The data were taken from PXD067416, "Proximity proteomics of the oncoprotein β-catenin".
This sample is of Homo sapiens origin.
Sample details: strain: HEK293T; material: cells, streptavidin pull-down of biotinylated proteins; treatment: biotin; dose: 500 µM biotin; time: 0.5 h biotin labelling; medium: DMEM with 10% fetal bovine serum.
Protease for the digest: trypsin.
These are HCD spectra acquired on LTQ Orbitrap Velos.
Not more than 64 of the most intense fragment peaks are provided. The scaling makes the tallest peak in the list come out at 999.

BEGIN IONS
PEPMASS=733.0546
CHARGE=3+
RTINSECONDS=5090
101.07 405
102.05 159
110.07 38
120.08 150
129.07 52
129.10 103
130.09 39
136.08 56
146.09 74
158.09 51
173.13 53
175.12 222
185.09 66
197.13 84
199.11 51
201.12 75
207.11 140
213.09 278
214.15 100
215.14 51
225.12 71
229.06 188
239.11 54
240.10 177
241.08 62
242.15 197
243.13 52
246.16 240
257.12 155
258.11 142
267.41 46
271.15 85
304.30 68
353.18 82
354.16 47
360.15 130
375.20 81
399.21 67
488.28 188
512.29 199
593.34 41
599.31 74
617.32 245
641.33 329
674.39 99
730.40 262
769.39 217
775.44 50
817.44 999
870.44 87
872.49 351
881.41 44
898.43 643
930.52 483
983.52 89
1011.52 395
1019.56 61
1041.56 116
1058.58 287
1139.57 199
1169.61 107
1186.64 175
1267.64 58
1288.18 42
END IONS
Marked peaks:
175.12,y1
246.16,y2
375.20,y3
488.28,y4
617.32,y5
730.40,y6
817.44,y7
930.52,y8
1058.58,y9
1186.64,y10
271.15,b2
399.21,b3
512.29,b4
641.33,b5
769.39,b6
898.43,b7
1011.52,b8
1139.57,b9
1267.64,b10
158.09,y1-NH3
599.31,y5-H2O
1041.56,y9-NH3
1169.61,y10-NH3
881.41,b7-NH3
870.44,a7
983.52,a8
173.13,internal LS-CO
201.12,internal LS
214.15,internal QL-CO
215.14,internal LE-CO
225.12,internal LE-H2O
240.10,internal EQ-H2O
242.15,internal QL
243.13,internal LE
257.12,internal QQ
258.11,internal EQ
101.07,imm(Q)
102.05,imm(E)
Call: NRQLEQELQQLSLELEAR (99%)
Formula: C92H157N29O33
Calculated monoisotopic mass: 2196.1499 Da
Intensity explained: 76%
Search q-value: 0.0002
Species: Homo sapiens
Residues the ladder does not order: N1-R2